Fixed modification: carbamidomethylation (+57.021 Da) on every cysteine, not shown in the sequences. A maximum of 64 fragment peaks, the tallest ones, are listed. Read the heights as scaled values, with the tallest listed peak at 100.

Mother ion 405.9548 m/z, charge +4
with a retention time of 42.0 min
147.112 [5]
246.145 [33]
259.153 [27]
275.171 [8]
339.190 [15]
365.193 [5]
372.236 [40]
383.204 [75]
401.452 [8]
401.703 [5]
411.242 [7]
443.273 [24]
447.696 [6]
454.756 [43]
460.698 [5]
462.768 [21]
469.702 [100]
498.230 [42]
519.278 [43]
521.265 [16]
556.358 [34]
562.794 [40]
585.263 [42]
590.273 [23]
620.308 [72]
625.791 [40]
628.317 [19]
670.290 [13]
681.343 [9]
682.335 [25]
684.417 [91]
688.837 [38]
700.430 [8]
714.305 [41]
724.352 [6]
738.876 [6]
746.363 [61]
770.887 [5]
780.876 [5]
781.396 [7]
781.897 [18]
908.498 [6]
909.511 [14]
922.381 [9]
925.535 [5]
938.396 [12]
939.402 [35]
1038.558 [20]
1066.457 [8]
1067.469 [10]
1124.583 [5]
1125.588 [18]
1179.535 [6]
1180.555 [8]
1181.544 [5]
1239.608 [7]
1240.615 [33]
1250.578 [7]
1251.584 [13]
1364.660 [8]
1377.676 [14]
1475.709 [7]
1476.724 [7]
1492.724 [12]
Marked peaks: y1 at 147.11, y2 at 275.17, y6 at 700.43, z2 at 259.15, z3 at 372.24, z4 at 443.27, z5 at 556.36, z6 at 684.42, z7^2 at 411.24, z8^2 at 454.76, z9^2 at 519.28, z10 at 1124.58, z10^2 at 562.79, z11 at 1239.61, z11^2 at 620.31, z12^2 at 688.84, c2 at 246.15, c3 at 383.20, c4 at 498.23, c5 at 585.26, c6 at 714.31, c8 at 938.40, c8^2 at 469.70, c9 at 1066.46, c10 at 1179.54, c10^2 at 590.27, c11 at 1250.58, c11^2 at 625.79, c12^2 at 682.34, c13^2 at 746.36, z8+H at 909.51, z9+H at 1038.56, z10+H at 1125.59, z11+H at 1240.62, z12+H at 1377.68, c9 M+1 at 1067.47
Call: EVHDSESHQLALQK, confident, 99%
Molecular formula: C68H109N21O25
Precursor mass error: -0.2 ppm
Explained intensity: 80%
Measured neutral mass: 1619.790 Da
Residues whose order the peaks leave open: E1-V2

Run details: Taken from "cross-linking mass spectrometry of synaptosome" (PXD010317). Source organism: Mus musculus. Synaptosomes/microsomes isolated by sucrose-gradient centrifugation, cross-linked with 1 mM DSSO, reduced, alkylated, Lys-C/trypsin digested, SCX fractionated; C18 reversed-phase LC on Orbitrap with CID-MS2-MS3-ETD-MS2 acquisition. The sample: run type: fraction series; strain: C57BL/6; material: hippocampus; extract: synaptosome fraction; treatment: DSSO cross-linking; fraction: SCX fraction 19. Proteins were cut into peptides with trypsin. Instrument used: LTQ Orbitrap Elite. Fragmentation used: ETD.